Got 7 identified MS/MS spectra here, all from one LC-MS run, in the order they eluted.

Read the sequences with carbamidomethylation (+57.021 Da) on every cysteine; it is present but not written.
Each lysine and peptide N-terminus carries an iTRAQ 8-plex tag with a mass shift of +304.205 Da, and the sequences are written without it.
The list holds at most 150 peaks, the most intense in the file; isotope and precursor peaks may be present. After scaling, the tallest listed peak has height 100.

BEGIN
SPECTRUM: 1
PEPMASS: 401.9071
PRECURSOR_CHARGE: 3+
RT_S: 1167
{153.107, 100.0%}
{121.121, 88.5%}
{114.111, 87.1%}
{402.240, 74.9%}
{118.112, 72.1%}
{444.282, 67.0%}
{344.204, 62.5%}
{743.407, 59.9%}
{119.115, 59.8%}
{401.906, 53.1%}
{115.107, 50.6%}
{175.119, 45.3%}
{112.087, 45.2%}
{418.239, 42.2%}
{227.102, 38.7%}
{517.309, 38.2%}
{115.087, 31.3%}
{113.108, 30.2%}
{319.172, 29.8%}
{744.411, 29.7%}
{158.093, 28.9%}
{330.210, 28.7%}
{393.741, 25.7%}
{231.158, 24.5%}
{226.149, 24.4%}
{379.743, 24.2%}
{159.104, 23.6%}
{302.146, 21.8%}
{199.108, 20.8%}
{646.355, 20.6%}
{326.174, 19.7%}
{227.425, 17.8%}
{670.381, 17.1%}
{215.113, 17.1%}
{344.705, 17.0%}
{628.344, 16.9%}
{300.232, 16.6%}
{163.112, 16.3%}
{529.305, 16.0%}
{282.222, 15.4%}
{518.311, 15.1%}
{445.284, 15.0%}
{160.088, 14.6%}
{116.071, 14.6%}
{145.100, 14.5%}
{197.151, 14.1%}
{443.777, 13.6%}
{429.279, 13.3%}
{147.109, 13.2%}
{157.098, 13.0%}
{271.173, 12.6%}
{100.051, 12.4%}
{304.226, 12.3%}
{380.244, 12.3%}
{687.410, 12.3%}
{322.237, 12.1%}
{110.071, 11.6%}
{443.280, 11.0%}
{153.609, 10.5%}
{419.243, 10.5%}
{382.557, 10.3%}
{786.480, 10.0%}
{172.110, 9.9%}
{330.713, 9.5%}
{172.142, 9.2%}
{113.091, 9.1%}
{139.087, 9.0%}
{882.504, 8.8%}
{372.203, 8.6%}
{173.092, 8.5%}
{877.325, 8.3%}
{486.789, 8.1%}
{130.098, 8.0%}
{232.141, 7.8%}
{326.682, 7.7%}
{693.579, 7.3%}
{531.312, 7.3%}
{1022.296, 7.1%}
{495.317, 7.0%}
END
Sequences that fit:
1. RPEVVSGR (confidence 99%)
Theoretical neutral mass: 1202.7038 Da; Error: -3.6 ppm; Source protein: F-box/WD repeat-containing protein 8 (FBXW8, A0A452FDW9); Protein positions: 38-45
Peak annotations: 112.09 = R-NH3 immonium | 113.09 = R-NH3 immonium isotope | 113.11 = tag reporter | 114.11 = tag reporter | 115.11 = tag reporter | 118.11 = tag reporter | 119.12 = tag reporter | 121.12 = tag reporter | 158.09 = y1-NH3 | 160.09 = y3 2+ | 175.12 = y1 | 199.11 = int(PE-CO) | 215.11 = y2-NH3 | 227.10 = int(PE) | 231.16 = b1 2+ | 232.14 = y2 | 271.17 = b2-NH3 2+ | 302.15 = y3-NH3 | 319.17 = y3 | 326.17 = int(PEV) | 344.20 = b3 2+ | 344.71 = b3 2+ isotope | 372.20 = y7 2+ | 393.74 = b4 2+ | 401.91 = parent 3+ | 402.24 = parent 3+ isotope | 418.24 = y4 | 419.24 = y4 isotope | 443.28 = b5 2+ | 486.79 = b6 2+ | 517.31 = y5 | 518.31 = y5 isotope | 628.34 = y6-H2O | 646.36 = y6 | 670.38 = b3-NH3 | 687.41 = b3 | 743.41 = y7 | 744.41 = y7 isotope | 786.48 = b4

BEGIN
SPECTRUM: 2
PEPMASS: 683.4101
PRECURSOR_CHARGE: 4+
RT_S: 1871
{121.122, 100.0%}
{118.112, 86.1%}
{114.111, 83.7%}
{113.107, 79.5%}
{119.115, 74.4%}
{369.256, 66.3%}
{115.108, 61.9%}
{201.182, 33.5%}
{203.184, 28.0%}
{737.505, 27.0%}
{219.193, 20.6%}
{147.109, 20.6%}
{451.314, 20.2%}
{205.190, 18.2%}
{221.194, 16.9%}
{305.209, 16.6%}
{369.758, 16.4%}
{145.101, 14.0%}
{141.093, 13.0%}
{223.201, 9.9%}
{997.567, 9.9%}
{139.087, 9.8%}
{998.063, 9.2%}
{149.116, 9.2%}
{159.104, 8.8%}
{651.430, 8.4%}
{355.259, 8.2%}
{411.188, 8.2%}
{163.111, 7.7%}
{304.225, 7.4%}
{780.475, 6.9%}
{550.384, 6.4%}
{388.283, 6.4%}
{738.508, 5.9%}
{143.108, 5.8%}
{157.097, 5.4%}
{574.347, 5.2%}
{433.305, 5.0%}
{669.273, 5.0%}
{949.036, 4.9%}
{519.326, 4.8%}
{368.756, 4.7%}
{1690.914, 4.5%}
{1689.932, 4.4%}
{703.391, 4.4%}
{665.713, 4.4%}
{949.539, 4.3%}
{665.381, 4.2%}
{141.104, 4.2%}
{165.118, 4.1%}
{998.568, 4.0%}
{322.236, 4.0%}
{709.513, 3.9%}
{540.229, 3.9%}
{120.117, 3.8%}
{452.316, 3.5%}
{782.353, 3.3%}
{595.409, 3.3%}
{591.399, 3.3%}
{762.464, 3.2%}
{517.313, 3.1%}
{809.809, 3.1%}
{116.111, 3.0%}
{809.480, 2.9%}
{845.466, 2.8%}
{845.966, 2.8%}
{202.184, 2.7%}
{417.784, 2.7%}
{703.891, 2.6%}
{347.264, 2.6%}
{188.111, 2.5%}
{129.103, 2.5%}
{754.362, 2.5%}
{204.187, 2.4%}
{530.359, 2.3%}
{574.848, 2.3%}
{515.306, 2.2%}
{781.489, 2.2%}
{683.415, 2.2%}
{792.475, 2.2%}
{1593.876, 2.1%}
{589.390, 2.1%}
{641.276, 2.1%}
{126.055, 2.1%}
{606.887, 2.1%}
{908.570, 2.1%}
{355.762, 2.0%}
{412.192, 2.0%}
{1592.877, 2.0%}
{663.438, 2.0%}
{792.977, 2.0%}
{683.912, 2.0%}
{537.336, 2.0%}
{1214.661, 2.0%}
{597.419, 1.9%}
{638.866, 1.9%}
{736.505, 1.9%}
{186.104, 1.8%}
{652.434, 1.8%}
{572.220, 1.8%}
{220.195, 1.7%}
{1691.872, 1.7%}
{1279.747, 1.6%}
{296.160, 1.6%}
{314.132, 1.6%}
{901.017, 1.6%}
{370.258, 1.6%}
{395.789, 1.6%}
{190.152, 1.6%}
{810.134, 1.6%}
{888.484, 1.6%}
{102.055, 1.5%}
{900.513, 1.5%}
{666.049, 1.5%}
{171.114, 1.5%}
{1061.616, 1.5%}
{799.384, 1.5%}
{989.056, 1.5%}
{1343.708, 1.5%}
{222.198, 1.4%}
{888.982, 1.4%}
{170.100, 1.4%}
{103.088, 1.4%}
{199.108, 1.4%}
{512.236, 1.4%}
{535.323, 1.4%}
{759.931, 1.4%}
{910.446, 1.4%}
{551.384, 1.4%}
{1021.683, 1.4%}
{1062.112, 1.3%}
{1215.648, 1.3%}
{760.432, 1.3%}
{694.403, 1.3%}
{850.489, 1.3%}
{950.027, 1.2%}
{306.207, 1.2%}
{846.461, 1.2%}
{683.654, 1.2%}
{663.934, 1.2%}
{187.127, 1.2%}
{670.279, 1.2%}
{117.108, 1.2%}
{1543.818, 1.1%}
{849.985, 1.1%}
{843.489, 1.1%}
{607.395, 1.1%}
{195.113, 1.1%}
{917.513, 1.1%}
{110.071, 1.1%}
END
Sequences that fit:
1. KPPTDEELKETVK (confidence 99%)
Theoretical neutral mass: 2729.6250 Da; Error: -5.0 ppm; Source protein: Protein DEK (DEK, A0A452G972); Protein positions: 321-333
Peak annotations: 102.06 = E immonium | 113.11 = tag reporter | 114.11 = tag reporter | 115.11 = tag reporter | 116.11 = tag reporter | 117.11 = tag reporter | 118.11 = tag reporter | 119.12 = tag reporter | 120.12 = tag reporter | 121.12 = tag reporter | 296.16 = int(PPT) | 305.21 = intact tag | 314.13 = int(PTD) | 369.26 = b1 2+ | 369.76 = b1 2+ isotope | 370.26 = b1 2+ 2nd isotope | 411.19 = int(PPTD) | 412.19 = int(PPTD) isotope | 417.78 = b2 2+ | 433.31 = y1-H2O | 451.31 = y1 | 452.32 = y1 isotope | 540.23 = int(PPTDE) | 550.38 = y2 | 551.38 = y2 isotope | 572.22 = int(PTDEE) | 574.35 = b5 2+ | 574.85 = b5 2+ isotope | 606.89 = y5 2+ | 607.40 = y5 2+ isotope | 638.87 = b6 2+ | 651.43 = y3 | 652.43 = y3 isotope | 663.44 = y6 2+ | 663.93 = y6 2+ isotope | 665.38 = y12 3+ | 665.71 = y12 3+ isotope | 666.05 = y12 3+ 2nd isotope | 669.27 = int(PPTDEE) | 670.28 = int(PPTDEE) isotope | 703.39 = b7 2+ | 703.89 = b7 2+ isotope | 709.51 = a1 | 737.51 = b1 | 738.51 = b1 isotope | 759.93 = b8 2+ | 760.43 = b8 2+ isotope | 762.46 = y4-H2O | 780.48 = y4 | 792.48 = y8 2+ | 792.98 = y8 2+ isotope | 849.99 = y9 2+ | 850.49 = y9 2+ isotope | 900.51 = y10 2+ | 901.02 = y10 2+ isotope | 949.04 = y11 2+ | 949.54 = y11 2+ isotope | 989.06 = y12-NH3 2+ | 997.57 = y12 2+ | 998.06 = y12 2+ isotope | 998.57 = y12 2+ 2nd isotope

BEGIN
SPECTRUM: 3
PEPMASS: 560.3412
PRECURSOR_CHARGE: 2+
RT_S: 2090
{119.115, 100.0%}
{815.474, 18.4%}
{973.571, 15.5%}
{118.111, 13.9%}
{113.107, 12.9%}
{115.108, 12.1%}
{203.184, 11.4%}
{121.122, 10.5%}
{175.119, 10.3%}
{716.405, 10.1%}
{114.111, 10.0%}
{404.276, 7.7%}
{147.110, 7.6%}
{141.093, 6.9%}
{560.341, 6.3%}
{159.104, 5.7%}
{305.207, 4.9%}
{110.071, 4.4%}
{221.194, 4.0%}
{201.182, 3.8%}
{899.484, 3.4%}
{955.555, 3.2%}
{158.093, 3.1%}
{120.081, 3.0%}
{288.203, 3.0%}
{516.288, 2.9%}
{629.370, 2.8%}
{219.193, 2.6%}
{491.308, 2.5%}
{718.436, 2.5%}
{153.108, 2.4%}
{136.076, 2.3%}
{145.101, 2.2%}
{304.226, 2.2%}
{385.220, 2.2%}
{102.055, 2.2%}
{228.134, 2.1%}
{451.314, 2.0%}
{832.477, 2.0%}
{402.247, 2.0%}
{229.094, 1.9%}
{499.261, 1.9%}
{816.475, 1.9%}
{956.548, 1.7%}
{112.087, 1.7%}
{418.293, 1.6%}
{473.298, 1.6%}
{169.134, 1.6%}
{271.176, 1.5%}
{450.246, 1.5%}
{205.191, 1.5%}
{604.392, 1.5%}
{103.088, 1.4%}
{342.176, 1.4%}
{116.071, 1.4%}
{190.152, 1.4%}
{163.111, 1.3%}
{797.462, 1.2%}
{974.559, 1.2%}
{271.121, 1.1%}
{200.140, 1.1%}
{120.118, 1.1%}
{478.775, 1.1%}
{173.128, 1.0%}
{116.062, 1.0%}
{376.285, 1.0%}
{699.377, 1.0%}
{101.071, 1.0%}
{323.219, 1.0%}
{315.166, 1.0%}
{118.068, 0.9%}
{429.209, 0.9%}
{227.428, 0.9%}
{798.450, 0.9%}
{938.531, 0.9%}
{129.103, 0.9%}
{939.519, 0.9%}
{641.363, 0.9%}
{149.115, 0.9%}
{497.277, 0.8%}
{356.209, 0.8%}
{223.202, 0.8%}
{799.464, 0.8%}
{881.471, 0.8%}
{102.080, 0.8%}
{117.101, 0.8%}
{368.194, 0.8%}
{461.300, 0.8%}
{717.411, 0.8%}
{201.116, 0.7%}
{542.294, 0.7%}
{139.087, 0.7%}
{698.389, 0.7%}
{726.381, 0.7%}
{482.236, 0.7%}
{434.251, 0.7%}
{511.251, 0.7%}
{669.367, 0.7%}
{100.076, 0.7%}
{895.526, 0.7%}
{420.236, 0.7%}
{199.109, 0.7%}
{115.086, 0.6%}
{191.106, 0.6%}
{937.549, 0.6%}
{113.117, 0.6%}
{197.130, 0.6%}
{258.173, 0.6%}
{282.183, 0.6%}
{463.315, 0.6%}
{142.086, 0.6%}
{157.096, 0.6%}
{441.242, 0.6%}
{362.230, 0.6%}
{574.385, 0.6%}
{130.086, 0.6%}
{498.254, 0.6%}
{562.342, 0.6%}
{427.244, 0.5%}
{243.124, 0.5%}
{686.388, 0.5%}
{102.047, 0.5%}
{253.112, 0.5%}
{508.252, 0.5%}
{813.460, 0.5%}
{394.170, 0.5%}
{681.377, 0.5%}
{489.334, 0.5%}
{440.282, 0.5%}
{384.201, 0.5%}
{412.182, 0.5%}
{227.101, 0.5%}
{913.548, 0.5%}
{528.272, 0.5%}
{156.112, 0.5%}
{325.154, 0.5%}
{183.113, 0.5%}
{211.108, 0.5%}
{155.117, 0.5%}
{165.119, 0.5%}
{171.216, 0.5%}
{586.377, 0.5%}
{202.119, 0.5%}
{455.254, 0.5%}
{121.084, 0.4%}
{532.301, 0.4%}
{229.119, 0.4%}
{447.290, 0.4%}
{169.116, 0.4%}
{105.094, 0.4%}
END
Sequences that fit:
1. VSLNNLR (confidence 99%)
Theoretical neutral mass: 1118.6715 Da; Error: -3.2 ppm; Source protein: MHC class I antigen (Cahi, A5HTU8); Protein positions: 97-103
Peak annotations: 112.09 = R-NH3 immonium | 113.11 = tag reporter | 113.12 = tag reporter | 114.11 = tag reporter | 115.11 = tag reporter | 117.10 = tag reporter | 118.11 = tag reporter | 119.12 = tag reporter | 120.12 = tag reporter | 121.12 = tag reporter | 158.09 = y1-NH3 | 175.12 = y1 | 271.18 = y2-NH3 | 288.20 = y2 | 315.17 = int(SLN) | 342.18 = int(LNN) | 376.29 = a1 | 385.22 = y3-NH3 | 402.25 = y3 | 404.28 = b1 | 429.21 = int(SLNN) | 463.32 = a2 | 473.30 = b2-H2O | 491.31 = b2 | 499.26 = y4-NH3 | 516.29 = y4 | 560.34 = parent 2+ | 586.38 = b3-H2O | 604.39 = b3 | 629.37 = y5 | 698.39 = y6-H2O | 699.38 = y6-NH3 | 716.41 = y6 | 717.41 = y6 isotope | 718.44 = b4 | 832.48 = b5

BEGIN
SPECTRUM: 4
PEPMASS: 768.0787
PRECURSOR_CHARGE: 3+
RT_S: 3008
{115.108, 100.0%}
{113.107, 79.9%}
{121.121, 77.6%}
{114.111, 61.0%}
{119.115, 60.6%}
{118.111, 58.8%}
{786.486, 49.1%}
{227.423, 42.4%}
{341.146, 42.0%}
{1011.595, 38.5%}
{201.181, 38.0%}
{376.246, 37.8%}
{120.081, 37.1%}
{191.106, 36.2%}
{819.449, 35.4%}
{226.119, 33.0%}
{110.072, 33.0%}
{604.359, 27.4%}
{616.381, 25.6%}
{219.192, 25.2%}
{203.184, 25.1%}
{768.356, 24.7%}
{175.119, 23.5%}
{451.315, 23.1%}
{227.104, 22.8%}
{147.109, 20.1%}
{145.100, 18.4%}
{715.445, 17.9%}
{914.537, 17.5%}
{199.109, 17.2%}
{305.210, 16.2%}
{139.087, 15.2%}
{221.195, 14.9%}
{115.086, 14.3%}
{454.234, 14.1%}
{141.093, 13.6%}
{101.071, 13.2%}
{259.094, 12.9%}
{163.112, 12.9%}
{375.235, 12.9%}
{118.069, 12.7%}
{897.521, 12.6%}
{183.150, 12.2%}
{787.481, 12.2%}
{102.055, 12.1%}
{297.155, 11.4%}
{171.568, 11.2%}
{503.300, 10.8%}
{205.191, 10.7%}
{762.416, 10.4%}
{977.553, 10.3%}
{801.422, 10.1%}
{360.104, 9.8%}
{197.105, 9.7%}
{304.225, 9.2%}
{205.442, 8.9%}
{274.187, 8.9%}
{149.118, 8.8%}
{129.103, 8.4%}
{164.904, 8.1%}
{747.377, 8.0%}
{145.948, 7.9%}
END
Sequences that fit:
1. ALDGTGLEDDPQAVLQTVR (confidence 99%)
Theoretical neutral mass: 2301.2119 Da; Error: +1.0 ppm
Peak annotations: 101.07 = Q immonium | 102.06 = E immonium | 113.11 = tag reporter | 114.11 = tag reporter | 115.11 = tag reporter | 118.11 = tag reporter | 119.12 = tag reporter | 121.12 = tag reporter | 175.12 = y1 | 274.19 = y2 | 297.16 = int(PQA) | 341.15 = int(DPQ) | 360.10 = int(EDD) | 375.24 = y3 | 376.25 = b1 | 503.30 = y4 | 604.36 = b3 | 616.38 = y5 | 715.45 = y6 | 762.42 = b5 | 786.49 = y7 | 819.45 = b6 | 897.52 = y8-NH3 | 914.54 = y8 | 1011.60 = y9

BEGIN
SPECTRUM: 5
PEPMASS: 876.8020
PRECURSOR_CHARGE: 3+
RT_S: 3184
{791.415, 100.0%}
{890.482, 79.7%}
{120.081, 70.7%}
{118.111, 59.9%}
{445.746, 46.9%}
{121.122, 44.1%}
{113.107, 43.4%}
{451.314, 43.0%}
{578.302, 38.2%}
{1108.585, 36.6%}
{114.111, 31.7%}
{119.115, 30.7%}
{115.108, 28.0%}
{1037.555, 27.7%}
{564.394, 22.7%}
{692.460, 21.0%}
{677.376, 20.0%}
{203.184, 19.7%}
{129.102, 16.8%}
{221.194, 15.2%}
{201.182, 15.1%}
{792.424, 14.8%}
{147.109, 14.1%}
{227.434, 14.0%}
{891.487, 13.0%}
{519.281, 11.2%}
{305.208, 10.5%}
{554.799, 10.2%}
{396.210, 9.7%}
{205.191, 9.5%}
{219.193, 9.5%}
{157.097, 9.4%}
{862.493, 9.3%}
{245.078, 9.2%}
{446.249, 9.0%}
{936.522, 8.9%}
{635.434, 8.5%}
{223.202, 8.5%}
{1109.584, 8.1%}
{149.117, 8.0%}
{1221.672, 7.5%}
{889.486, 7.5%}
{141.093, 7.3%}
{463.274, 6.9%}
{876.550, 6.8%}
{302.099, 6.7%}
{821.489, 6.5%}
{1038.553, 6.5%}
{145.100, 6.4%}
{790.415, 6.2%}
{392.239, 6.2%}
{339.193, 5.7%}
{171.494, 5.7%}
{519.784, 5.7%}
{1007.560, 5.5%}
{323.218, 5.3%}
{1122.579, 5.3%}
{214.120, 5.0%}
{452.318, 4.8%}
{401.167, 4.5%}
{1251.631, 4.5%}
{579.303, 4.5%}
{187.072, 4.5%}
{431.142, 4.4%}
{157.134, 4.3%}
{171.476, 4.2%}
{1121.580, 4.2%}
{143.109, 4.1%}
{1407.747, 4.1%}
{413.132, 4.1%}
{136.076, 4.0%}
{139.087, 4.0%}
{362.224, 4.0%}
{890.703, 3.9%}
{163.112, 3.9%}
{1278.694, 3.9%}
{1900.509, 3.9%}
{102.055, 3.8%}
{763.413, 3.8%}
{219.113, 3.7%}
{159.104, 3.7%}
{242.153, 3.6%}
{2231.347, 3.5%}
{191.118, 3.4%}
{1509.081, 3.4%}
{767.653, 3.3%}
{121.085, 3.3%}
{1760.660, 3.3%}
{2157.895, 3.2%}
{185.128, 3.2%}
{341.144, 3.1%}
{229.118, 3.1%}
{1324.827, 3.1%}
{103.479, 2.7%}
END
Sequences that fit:
1. SADVNVFAIGVEDADEGALK (confidence 99%)
Theoretical neutral mass: 2627.3904 Da; Error: -2.4 ppm
Peak annotations: 102.06 = E immonium | 113.11 = tag reporter | 114.11 = tag reporter | 115.11 = tag reporter | 118.11 = tag reporter | 119.12 = tag reporter | 121.12 = tag reporter | 129.10 = int(GV-CO) | 157.10 = int(GV) | 157.13 = int(AI-CO) | 185.13 = int(AI) | 191.12 = int(FA-CO) | 219.11 = int(FA) | 229.12 = int(VE) | 305.21 = intact tag | 392.24 = b1 | 401.17 = int(GVED) | 451.31 = y1 | 452.32 = y1 isotope | 463.27 = b2 | 564.39 = y2 | 578.30 = b3 | 579.30 = b3 isotope | 635.43 = y3 | 677.38 = b4 | 692.46 = y4 | 791.42 = b5 | 792.42 = b5 isotope | 821.49 = y5 | 862.49 = a6 | 890.48 = b6 | 891.49 = b6 isotope | 936.52 = y6 | 1007.56 = y7 | 1037.56 = b7 | 1038.55 = b7 isotope | 1108.59 = b8 | 1109.58 = b8 isotope | 1122.58 = y8 | 1221.67 = b9 | 1251.63 = y9 | 1278.69 = b10 | 1407.75 = y11

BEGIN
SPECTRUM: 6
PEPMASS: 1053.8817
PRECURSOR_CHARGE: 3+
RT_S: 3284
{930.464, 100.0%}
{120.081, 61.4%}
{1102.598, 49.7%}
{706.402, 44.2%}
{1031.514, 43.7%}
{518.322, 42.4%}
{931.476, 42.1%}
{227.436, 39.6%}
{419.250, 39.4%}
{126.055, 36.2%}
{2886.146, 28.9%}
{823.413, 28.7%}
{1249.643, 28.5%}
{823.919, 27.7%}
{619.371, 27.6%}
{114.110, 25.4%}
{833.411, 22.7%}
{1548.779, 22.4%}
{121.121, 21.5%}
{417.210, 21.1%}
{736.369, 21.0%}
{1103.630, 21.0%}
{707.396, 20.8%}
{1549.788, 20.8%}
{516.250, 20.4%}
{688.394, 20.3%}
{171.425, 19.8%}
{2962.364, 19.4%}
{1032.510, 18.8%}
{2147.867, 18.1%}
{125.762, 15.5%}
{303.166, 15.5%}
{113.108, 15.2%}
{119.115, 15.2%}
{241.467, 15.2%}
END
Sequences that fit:
1. NVTSPIADFPAPPPYSAVTPPPETFSR (confidence 90%)
Theoretical neutral mass: 3158.6231 Da; Error: +0.0 ppm; Source protein: Synaptopodin-2 (SYNPO2, A0A452FLZ7); Protein positions: 605-631
Peak annotations: 113.11 = tag reporter | 114.11 = tag reporter | 119.12 = tag reporter | 121.12 = tag reporter | 417.21 = y7 2+ | 419.25 = b1 | 518.32 = b2 | 619.37 = b3 | 688.39 = b4-H2O | 706.40 = b4 | 736.37 = y6 | 823.41 = y15 2+ | 823.92 = y15 2+ isotope | 833.41 = y7 | 930.46 = y8 | 931.48 = y8 isotope | 1031.51 = y9 | 1032.51 = y9 isotope | 1102.60 = b8 | 1548.78 = y14 | 1549.79 = y14 isotope

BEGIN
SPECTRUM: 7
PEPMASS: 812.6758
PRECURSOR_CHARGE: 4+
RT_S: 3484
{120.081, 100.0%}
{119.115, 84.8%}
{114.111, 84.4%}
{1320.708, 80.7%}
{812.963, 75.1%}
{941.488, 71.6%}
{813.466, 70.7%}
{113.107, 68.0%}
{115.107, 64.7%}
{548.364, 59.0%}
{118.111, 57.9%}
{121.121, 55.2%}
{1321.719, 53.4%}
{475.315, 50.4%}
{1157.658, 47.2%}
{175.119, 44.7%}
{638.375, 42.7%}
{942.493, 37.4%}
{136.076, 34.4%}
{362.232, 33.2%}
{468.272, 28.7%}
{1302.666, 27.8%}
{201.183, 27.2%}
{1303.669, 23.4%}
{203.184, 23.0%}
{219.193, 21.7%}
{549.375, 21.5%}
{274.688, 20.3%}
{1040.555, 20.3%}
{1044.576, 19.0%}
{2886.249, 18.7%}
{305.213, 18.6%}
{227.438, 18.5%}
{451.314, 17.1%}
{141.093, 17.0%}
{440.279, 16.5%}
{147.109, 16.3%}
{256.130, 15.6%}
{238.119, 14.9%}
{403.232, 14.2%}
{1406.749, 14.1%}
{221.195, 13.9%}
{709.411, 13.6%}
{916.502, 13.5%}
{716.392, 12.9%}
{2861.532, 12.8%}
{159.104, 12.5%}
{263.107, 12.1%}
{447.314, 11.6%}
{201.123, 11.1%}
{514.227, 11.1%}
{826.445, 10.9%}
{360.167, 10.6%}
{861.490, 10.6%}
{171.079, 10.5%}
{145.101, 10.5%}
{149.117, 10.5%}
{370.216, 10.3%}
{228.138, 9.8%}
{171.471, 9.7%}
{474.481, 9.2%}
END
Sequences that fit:
1. GIYTSDVFDLFPGTYQTLEM[Oxidation]TPK (confidence 90%)
Theoretical neutral mass: 3246.6620 Da; Error: +3.7 ppm; Source protein: Ceruloplasmin (CP, A0A452EK60); Protein positions: 1005-1027
Peak annotations: 113.11 = tag reporter | 114.11 = tag reporter | 115.11 = tag reporter | 118.11 = tag reporter | 119.12 = tag reporter | 121.12 = tag reporter | 136.08 = Y immonium | 238.12 = int(PGT-H2O) | 256.13 = int(PGT) | 274.69 = y2 2+ | 305.21 = intact tag | 362.23 = b1 | 447.31 = a2 | 451.31 = y1 | 475.32 = b2 | 548.36 = y2 | 638.38 = b3 | 826.45 = b5 | 861.49 = y5-CH4SO | 941.49 = b6 | 942.49 = b6 isotope | 1040.56 = b7 | 1302.67 = b9 | 1303.67 = b9 isotope

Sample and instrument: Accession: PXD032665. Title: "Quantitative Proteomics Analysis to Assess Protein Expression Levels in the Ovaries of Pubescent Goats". The sample derives from Capra hircus. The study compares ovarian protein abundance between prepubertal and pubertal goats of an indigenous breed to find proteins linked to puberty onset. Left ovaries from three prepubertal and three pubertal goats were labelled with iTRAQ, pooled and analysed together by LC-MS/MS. Sample conditions: strain: Anhui white goat; material: ovary; itraq mix: prepubertal and pubertal ovaries. Digestion of the proteins employed trypsin. Instrument for these spectra: Q Exactive HF.